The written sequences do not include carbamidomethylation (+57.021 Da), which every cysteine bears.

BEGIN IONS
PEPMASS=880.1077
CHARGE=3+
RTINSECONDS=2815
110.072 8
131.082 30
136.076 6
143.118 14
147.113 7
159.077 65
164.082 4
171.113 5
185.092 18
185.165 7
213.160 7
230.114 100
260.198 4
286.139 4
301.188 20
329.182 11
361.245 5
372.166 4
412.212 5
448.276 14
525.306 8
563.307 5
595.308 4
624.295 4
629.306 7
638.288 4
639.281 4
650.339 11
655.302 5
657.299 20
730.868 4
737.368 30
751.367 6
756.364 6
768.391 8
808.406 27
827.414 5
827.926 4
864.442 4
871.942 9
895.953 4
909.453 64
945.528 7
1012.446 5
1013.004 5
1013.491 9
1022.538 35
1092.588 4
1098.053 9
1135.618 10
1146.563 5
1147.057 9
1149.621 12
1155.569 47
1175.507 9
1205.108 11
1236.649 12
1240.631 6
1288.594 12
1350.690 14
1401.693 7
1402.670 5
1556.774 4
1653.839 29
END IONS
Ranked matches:
#1 SAAVN(deam)GLSFHPSGNYLITASSDSTLK, 99%
Mods: deamidation on N5; Precursor error: +3.4 ppm; From protein: POC1 centriolar protein homolog A (POC1A, Q8NBT0)
Fragment ions: H immonium 110.072, a2 131.082, Y immonium 136.076, int AV-28 143.118, y1 147.113, b2 159.077, int AV 171.113, int PS 185.092, b3 230.114, y2 260.198, int AVN(deam) 286.139, a4 301.188, b4 329.182, y3 361.245, int SFH 372.166, y4 448.276, y5 563.307, y6 650.339, y7 737.368, y8 808.406, y16^2 827.414, y17^2 895.953, y9 909.453, y19^2 1013.004, y10 1022.538, y21^2 1098.053, y11 1135.618, y22-18^2 1146.563, y22-17^2 1147.057, y22^2 1155.569, y23^2 1205.108, y24^2 1240.631, y15 1556.774, y16 1653.839

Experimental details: Organism(s): Homo sapiens. Fragmentation used: HCD.